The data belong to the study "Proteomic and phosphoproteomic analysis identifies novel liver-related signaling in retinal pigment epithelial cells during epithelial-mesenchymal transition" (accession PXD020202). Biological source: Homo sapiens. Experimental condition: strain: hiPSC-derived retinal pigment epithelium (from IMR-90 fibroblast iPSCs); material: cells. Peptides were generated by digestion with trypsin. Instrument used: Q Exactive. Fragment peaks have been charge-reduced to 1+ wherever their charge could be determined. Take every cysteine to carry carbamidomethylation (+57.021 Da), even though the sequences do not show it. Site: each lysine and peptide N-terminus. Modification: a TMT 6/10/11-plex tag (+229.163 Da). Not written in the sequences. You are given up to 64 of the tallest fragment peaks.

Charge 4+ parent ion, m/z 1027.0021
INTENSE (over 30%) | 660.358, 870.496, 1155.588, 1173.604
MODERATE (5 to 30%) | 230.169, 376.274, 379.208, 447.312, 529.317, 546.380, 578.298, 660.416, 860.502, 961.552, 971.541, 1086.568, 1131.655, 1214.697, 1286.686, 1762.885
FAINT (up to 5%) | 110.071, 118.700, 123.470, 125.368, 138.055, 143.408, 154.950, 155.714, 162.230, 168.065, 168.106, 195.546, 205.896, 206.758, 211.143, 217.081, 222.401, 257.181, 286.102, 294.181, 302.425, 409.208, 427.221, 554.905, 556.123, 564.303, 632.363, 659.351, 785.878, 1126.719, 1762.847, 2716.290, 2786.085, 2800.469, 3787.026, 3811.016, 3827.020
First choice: IGEMPLTDSILCDGLTDAFHNCHM[Oxidation]GITAENVAK - 0.85
Mods: oxidation on M24; Monoisotopic mass: 4103.9830 Da; Mass error: -0.9 ppm; Explained intensity: 82%; Cleavages seen: 14 of 32; Measured neutral mass: 4103.979 Da
Labelled peaks: 660.36: b4+, 1173.60: b9+, 1155.59: b9-H2O+, 870.50: b6+, 447.31: y2+, 529.32: b3+, 376.27: y1+, 961.55: y7+, 1086.57: b8+, 860.50: y6+, 971.54: b7+, 230.17: cleaved tag, 1286.69: b10+, 1762.89: y14-CH4SO+, 660.42: y4+, 1214.70: y10-CH4SO+, 546.38: y3+, 1131.66: y9+, 632.36: a4+, 110.07: immonium H, 217.08: int TD, 427.22: int PLTD, 211.14: int PL